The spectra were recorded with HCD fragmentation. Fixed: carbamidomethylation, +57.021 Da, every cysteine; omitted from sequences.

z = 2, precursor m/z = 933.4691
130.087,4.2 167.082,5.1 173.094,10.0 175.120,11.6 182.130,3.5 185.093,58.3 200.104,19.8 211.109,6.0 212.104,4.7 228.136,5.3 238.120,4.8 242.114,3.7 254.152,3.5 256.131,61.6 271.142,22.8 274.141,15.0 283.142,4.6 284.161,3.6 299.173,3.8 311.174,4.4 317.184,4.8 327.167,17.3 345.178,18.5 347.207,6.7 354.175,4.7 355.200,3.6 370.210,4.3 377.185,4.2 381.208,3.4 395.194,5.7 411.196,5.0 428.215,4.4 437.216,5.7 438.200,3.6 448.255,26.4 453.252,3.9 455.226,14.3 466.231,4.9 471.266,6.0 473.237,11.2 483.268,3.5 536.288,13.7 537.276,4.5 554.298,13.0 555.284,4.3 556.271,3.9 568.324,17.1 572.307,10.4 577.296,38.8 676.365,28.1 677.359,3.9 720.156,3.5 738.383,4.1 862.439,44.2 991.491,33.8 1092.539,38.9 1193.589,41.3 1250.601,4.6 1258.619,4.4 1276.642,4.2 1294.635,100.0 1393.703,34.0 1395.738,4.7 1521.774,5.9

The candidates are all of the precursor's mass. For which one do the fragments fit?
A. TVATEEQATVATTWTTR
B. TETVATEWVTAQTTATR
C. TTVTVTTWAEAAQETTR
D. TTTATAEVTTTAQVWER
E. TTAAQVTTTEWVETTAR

Candidate E.

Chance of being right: 99%
Labelled peaks: 173.09 -> int TA, 175.12 -> y1, 185.09 -> b2-H2O, 200.10 -> int AQ, 228.14 -> int QV, 256.13 -> b3-H2O, 271.14 -> int AAQ, 274.14 -> b3, 299.17 -> int AQV, 317.18 -> a4, 327.17 -> b4-H2O, 345.18 -> b4, 347.21 -> y3, 370.21 -> int AAQV, 448.26 -> y4, 455.23 -> b5-H2O, 473.24 -> b5, 554.30 -> b6-H2O, 555.28 -> b6-NH3, 572.31 -> b6, 577.30 -> y5, 676.37 -> y6, 862.44 -> y7, 991.49 -> y8, 1092.54 -> y9, 1193.59 -> y10, 1294.64 -> y11, 1393.70 -> y12, 1521.77 -> y13